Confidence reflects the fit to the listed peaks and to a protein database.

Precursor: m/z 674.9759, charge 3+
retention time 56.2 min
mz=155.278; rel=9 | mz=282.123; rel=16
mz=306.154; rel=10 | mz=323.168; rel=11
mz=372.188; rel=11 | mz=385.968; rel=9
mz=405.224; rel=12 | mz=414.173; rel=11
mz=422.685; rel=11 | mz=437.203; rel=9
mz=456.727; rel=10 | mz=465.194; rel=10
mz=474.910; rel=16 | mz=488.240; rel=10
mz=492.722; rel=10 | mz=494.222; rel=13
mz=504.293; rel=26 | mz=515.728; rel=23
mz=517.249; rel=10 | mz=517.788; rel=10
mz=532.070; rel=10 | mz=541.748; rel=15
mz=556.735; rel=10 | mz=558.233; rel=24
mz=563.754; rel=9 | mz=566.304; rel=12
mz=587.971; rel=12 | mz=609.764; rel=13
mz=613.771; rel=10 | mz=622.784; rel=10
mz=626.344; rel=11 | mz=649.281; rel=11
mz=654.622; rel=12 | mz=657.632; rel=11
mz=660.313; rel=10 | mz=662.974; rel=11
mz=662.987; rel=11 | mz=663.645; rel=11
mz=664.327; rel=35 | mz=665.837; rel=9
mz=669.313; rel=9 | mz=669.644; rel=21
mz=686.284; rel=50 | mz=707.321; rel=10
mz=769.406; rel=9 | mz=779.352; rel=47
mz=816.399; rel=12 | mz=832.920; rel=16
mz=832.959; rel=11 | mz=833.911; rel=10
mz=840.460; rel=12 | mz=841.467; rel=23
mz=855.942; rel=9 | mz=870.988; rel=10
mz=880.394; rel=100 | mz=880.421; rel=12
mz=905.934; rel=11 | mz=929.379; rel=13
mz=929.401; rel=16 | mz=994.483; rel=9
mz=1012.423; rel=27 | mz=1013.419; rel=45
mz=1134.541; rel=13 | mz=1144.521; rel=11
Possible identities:
#1 SH[Carbamidomethyl]FEQWGTLTDC[Carbamidomethyl]VVMR (35%)
#2 [Carbamidomethyl]-SHFEQWGTLTDC[Carbamidomethyl]VVMR (35%)
#3 other (30%)
Same sequence; the site is what is uncertain.
Peak labels for the leading candidate: 282.12 = b2+ | 306.15 = y2+ | 405.22 = y3+ | 465.19 = b7++ | 488.24 = y8-H2O++ | 504.29 = y4+ | 515.73 = b8++ | 558.23 = b4+ | 563.75 = b9-NH3++ | 613.77 = b10-H2O++ | 622.78 = b10++ | 660.31 = y11-H2O++ | 664.33 = y5+ | 669.31 = y11++ | 686.28 = b5+ | 779.35 = y6+ | 880.39 = y7+ | 929.40 = b7+ | 1012.42 = b8-H2O+ | 1013.42 = b8-NH3+ | 1134.54 = y10-NH3+

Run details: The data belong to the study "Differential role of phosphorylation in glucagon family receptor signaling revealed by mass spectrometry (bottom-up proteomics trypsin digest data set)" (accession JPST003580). Sample species: Homo sapiens. Enzyme: trypsin.